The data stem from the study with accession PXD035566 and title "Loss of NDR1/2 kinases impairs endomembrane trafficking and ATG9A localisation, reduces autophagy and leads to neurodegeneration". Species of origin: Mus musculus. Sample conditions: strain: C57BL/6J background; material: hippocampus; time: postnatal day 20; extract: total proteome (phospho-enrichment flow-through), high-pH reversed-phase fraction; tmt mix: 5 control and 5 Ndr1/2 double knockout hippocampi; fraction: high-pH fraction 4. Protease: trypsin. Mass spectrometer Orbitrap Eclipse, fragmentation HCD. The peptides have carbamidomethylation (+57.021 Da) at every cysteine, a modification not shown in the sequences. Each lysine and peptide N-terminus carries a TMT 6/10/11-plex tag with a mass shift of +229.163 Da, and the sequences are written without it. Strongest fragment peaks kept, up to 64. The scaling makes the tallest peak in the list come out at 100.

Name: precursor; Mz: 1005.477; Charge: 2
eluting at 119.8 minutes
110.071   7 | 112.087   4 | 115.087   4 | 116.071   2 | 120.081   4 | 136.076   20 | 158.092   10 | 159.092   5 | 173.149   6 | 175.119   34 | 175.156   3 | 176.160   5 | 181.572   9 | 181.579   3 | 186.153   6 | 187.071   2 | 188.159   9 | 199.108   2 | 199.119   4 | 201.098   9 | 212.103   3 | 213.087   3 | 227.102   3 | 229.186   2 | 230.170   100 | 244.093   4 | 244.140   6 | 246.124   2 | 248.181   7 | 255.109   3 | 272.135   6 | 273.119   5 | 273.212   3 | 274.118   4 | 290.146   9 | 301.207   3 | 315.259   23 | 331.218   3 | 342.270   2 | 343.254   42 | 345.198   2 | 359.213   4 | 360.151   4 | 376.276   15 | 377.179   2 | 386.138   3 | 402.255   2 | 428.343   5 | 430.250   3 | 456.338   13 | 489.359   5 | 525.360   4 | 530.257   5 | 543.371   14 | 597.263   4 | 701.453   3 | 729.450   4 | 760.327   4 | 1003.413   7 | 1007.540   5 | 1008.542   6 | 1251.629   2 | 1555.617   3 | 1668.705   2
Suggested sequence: LISWYDNEYGYSN[Deamidated]R 0.99
Mods: deamidation on N13
Monoisotopic mass: 2008.9370 Da
Matched intensity: 67%
Cleavages seen: 10 of 13
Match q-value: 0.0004
Peak assignments: imm. R-NH3 112.087 | imm. Y 136.076 | y1-NH3 158.092 | imm. W 159.092 | y1 175.119 | cleaved tag 230.170 | NE internal 244.093 | SW-CO internal 246.124 | y2-H2O 272.135 | y2-NH3 273.119 | SW internal 274.118 | y2 290.146 | a1 315.259 | b1 343.254 | y3-NH3 360.151 | y3 377.179 | a2 428.343 | b2 456.338 | b3-H2O 525.360 | b3 543.371 | y5 597.263 | a4 701.453 | b4 729.450 | y6 760.327 | y8 1003.413 | b6 1007.540